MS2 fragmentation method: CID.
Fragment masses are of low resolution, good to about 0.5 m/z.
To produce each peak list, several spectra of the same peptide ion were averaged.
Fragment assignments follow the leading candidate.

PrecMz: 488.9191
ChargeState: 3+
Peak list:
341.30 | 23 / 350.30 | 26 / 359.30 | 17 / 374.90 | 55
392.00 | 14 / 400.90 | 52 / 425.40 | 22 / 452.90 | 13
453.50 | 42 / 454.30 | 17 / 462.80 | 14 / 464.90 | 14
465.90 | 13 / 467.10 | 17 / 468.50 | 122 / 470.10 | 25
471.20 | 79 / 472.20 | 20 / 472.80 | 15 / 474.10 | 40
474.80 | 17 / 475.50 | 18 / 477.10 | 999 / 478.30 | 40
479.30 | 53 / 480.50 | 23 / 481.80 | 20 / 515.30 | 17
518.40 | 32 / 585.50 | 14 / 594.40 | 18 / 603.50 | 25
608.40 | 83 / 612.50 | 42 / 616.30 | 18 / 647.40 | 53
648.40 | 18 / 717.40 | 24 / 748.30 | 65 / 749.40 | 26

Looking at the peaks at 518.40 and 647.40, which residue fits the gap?
Peak-to-peak difference 129.00; matches glutamate (E), residue mass 129.04.

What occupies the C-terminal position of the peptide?
K, that is, lysine.

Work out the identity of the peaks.
374.90: y6++; 425.40: y7++; 518.40: y4+; 612.50: y11++; 647.40: y5+; 648.40: y5+ isotope; 717.40: b7+; 748.30: y6+; 749.40: y6+ isotope

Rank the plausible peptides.
LKSGETTTEEEIK [firm, 99%]